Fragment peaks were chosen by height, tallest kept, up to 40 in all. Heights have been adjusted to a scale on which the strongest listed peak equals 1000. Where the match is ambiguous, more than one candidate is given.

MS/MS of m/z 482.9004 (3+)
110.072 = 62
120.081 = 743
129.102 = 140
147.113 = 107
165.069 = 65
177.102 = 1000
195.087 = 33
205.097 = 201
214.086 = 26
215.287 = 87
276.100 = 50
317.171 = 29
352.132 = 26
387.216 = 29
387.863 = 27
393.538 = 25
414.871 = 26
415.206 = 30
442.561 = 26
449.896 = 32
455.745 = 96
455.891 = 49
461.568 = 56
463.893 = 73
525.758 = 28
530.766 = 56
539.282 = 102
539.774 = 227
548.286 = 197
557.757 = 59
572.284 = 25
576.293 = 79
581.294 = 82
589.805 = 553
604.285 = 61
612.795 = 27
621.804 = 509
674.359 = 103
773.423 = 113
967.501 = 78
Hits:
  GFM(ox)QGHVNRQEK, 99%
Modifications: oxidation on M3
Molecular formula: C60H95N21O19S
Error: -2.8 ppm
Explained intensity: 86%
Source protein: ATP-dependent DNA/RNA helicase DHX36 (Dhx36, Q8VHK9)
Residues whose order the peaks leave open: N8-E11
Ions assigned:
147.113 → y1
674.359 → y5
773.423 → y6
387.216 → y6 2+
455.745 → y7 2+
967.501 → y8
548.286 → y9 2+
621.804 → y10 2+
414.871 → y10 3+
463.893 → y11 3+
205.097 → b2
352.132 → b3
129.102 → y1-H2O
539.282 → y9-H2O 2+
539.774 → y9-NH3 2+
589.805 → y10-CH4SO 2+
612.795 → y10-H2O 2+
177.102 → a2
461.568 → precursor-CH4SO 3+
195.087 → int GH
276.100 → int M(ox)Q
110.072 → immonium H
120.081 → immonium F
415.206 → y10 3+ M+1

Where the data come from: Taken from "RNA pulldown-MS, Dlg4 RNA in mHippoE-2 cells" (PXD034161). This sample is of Mus musculus origin. Experimental condition: strain: mHippoE-2; material: hippocampal cell line lysate; extract: RNA pulldown, streptavidin-agarose, biotin elution. enzyme=trypsin. The instrument used was Q Exactive HF.